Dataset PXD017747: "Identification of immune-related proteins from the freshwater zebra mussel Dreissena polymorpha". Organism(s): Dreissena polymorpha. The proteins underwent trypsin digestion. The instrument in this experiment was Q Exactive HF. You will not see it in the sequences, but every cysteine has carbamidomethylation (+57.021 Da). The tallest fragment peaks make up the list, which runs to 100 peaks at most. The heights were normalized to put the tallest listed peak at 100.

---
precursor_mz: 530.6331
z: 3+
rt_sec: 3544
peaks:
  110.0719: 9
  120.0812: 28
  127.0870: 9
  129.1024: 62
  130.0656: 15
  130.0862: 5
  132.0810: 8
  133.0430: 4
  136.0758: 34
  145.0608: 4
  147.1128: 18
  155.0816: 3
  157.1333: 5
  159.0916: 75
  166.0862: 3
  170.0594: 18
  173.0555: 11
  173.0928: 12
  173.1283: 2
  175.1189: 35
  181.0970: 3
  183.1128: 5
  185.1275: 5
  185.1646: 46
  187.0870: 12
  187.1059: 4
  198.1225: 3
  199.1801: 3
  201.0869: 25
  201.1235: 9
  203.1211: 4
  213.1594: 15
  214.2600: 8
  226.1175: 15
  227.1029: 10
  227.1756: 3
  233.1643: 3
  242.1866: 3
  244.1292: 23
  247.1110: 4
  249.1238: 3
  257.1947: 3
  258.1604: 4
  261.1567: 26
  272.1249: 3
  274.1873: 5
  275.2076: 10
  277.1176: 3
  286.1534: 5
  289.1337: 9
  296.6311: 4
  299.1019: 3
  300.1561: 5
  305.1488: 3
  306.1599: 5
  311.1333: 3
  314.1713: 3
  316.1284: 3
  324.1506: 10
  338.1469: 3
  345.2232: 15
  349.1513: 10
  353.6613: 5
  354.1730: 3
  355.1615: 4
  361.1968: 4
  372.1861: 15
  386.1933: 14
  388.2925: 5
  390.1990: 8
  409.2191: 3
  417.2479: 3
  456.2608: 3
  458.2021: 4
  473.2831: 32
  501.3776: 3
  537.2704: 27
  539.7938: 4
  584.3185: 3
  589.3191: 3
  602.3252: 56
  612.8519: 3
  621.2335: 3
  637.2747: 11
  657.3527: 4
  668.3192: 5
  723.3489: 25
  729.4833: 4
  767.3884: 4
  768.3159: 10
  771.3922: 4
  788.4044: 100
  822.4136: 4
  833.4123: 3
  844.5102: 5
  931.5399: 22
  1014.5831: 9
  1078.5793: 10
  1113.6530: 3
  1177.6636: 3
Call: VLAEVM[Oxidation]SDVELLKK 0.90
Mods: oxidation on M6
Formula: C70H124N16O23S
Precursor mass error: +1.8 ppm
Explained intensity: 20%
Bond coverage: 10 of 13
Order not fixed by the main ion series: V1-L2, A3-E4, V9-E10
Assigned peaks:
- 129.1024: y1-18
- 185.1646: a2
- 931.5399: y8
- 147.1128: y1
- 213.1594: b2
- 1078.5793: y9
- 275.2076: y2
- 1014.5831: y9-64
- 130.0862: y1-17
- 388.2925: y3
- 844.5102: y7
- 729.4833: y6
- 539.7938: y9^2+
- 501.3776: y4
- 1177.6636: y10
- 1113.6530: y10-64
- 589.3191: y10^2+
- 257.1947: y2-18